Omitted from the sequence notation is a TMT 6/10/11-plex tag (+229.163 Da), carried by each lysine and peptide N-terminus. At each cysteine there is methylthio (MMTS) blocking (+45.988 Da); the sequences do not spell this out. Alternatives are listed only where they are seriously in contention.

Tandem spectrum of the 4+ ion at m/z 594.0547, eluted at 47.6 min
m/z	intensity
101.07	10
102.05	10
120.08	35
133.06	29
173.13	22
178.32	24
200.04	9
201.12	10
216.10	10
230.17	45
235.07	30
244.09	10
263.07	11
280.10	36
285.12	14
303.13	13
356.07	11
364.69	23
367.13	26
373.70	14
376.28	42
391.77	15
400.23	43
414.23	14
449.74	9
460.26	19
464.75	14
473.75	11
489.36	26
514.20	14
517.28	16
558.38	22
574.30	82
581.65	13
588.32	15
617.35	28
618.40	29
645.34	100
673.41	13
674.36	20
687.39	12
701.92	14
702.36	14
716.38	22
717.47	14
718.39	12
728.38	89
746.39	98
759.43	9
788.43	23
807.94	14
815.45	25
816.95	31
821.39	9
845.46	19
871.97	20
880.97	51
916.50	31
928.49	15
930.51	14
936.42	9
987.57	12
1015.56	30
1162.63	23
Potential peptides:
1) TEGGATVTVKDDQVFSM[Oxidation]N (99%)
Modified residues: oxidation on M17
Formula: C95[13C]8H167N23[15N]2O36S
Monoisotopic mass: 2372.1935 Da
Mass error: -1.6 ppm
Explained intensity: 66%
Backbone bonds with an ion: 14 of 17
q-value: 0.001
Source protein: Myosin-4 (Myh4, Q5SX39)
Position in protein: 64-81
Protein's organism: Mus musculus
Measured neutral mass: 2372.190 Da
Assignments: 133.06 y(1); 280.10 y(2); 367.13 y(3); 514.20 y(4); 460.26 b(2); 517.28 b(3); 574.30 b(4); 645.34 b(5); 746.39 b(6); 845.46 b(7); 701.92 b(10)^2; 759.43 b(11)^2; 816.95 b(12)^2; 880.97 b(13)^2; 930.51 b(14)^2; 216.10 y(2)-CH4SO; 263.07 y(2)-NH3; 303.13 y(3)-CH4SO; 728.38 b(6)-H2O; 928.49 b(8)-H2O; 807.94 b(12)-H2O^2; 871.97 b(13)-H2O^2; 617.35 a(5); 718.39 a(6); 173.13 int TV-CO; 201.12 int TV; 235.07 int SM[Oxidation]; 244.09 int DQ; 558.38 int TVK; 588.32 int KDD; 673.41 int TVKD; 687.39 int VKDD; 716.38 int KDDQ; 101.07 imm. Q; 102.05 imm. E; 120.08 imm. F; 230.17 intact tag

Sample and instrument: Species sampled: Mus musculus. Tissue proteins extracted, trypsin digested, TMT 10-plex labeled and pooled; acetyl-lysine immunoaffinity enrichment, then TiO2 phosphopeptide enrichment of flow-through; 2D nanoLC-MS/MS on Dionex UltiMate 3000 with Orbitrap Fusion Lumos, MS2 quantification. Sample conditions: strain: C57BL/6J; material: quadriceps muscle; extract: TiO2 phosphopeptide enrichment (acetyl-lysine flow-through); sex: female; mixed groups: young, aged, aged + Corylin, pooled reference. The sample was digested using trypsin. Analysis was carried out on Orbitrap Fusion Lumos.